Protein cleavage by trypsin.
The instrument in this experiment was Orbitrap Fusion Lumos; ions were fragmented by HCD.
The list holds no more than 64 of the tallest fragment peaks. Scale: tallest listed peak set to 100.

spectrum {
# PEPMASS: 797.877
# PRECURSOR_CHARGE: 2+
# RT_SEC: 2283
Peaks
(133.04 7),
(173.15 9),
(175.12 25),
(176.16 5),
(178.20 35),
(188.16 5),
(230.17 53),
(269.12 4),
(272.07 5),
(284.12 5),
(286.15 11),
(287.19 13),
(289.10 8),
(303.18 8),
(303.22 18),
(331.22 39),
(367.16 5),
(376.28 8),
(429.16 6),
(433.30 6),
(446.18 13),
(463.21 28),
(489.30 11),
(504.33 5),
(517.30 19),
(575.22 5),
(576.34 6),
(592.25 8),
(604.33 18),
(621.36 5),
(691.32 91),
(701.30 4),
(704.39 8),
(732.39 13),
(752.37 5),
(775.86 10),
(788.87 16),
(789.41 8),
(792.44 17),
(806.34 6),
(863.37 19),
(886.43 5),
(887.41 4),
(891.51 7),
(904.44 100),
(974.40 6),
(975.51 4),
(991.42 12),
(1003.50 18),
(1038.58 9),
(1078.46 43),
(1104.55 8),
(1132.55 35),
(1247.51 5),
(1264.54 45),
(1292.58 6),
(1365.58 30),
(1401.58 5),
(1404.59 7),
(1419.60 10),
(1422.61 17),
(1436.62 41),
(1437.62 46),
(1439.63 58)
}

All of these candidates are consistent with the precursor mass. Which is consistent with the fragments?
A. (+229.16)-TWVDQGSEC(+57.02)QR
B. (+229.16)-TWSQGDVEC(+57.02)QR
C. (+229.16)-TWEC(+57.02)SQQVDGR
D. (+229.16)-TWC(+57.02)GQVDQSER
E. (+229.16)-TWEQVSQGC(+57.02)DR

Answer B: (+229.16)-TWSQGDVEC(+57.02)QR. The b and y ions that match come to 11 for A, 19 for B, 5 for C, 5 for D and 5 for E.

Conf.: very high
Peak identities: 904.44 = b6; 691.32 = y5; 230.17 = intact tag; 1264.54 = y10; 1078.46 = y9; 331.22 = b1; 1132.55 = b8; 463.21 = y3; 175.12 = y1; 863.37 = y7; 517.30 = b2; 1003.50 = b7; 303.22 = a1; 604.33 = b3; 788.87 = precursor-H2O(2+); 446.18 = y3-NH3; 732.39 = b4; 991.42 = y8; 286.15 = y2-NH3; 489.30 = a2; 704.39 = a4; 592.25 = y4; 303.18 = y2; 1104.55 = a8; 289.10 = C(+57.02)Q internal; 789.41 = b5; 133.04 = Imm-C(cam); 1292.58 = b9; 806.34 = y6; 576.34 = a3; 974.40 = y8-NH3; 886.43 = b6-H2O; 1247.51 = y10-NH3; 575.22 = y4-NH3; 975.51 = a7; 887.41 = b6-NH3